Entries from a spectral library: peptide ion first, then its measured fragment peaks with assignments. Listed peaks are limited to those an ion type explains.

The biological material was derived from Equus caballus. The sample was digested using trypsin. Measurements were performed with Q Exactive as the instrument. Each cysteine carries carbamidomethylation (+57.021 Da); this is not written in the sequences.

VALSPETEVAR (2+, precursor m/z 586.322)
102.056:15 [imm(E)]
112.087:9 [imm(R-17)]
143.118:53 [a2]
158.092:10 [y1-17]
171.113:85 [b2]
175.119:58 [y1]
246.156:13 [y2]
272.161:14 [int ALS]
284.197:17 [b3]
345.225:9 [y3]
371.229:11 [b4]
392.202:8 [y7-18^2+]
401.209:38 [y7^2+]
474.268:8 [y4]
575.315:35 [y5]
704.359:15 [y6]
801.411:100 [y7]
888.443:53 [y8]
1001.527:25 [y9]
1072.567:12 [y10]
Confidence: secure, 99%